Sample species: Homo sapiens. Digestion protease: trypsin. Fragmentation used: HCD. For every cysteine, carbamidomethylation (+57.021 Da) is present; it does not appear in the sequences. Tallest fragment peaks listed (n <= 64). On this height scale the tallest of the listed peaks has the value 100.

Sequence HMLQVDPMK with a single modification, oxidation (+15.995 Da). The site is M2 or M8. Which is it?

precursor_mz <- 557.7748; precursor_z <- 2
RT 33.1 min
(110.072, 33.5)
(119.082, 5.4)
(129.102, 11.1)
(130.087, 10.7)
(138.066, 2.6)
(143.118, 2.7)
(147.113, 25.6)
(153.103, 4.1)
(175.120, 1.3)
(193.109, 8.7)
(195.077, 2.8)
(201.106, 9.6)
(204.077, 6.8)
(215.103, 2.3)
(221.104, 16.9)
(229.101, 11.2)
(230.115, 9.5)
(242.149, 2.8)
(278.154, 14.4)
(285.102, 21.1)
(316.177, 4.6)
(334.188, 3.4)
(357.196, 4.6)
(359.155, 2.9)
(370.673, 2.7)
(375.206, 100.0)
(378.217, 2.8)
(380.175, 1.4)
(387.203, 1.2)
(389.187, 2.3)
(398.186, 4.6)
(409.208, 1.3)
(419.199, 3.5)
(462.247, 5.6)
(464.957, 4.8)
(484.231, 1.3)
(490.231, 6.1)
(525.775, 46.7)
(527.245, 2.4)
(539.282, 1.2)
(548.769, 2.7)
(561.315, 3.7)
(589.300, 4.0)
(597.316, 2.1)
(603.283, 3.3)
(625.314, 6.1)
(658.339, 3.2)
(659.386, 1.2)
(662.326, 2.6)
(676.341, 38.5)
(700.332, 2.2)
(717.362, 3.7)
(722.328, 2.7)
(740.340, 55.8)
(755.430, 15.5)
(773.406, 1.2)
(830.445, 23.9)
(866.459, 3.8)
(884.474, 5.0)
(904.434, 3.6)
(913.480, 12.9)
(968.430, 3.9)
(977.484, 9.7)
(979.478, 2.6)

Ion evidence (y(3) at 375.206, b(6) at 740.340 and y(7) at 830.445) fits M2, not M8. The modification is located at M2, i.e. HM[Oxidation]LQVDPMK.

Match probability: 99%
Explained peaks: 375.206 is y(3), 740.340 is b(6), 525.775 is p-CH4SO++, 676.341 is b(6)-CH4SO, 110.072 is imm. H, 147.113 is y(1), 830.445 is y(7), 285.102 is b(2), 221.104 is b(2)-CH4SO, 278.154 is y(2), 913.480 is y(8)-CH4SO, 229.101 is int. PM, 129.102 is y(1)-H2O, 130.087 is y(1)-NH3, 977.484 is y(8), 201.106 is int. PM-CO, 490.231 is y(4), 625.314 is b(5), 462.247 is b(4)-CH4SO, 357.196 is y(3)-H2O, 398.186 is b(3), 589.300 is y(5), 968.430 is b(8), 717.362 is y(6), 561.315 is b(5)-CH4SO, 904.434 is b(8)-CH4SO, 419.199 is b(7)++, 334.188 is b(3)-CH4SO, 242.149 is int. LQ, 548.769 is p-H2O++, 722.328 is b(6)-H2O, 370.673 is b(6)++, 389.187 is int. M[Oxidation]LQ, 215.103 is int. VD, 700.332 is y(6)-NH3, 597.316 is a(5), 380.175 is b(3)-H2O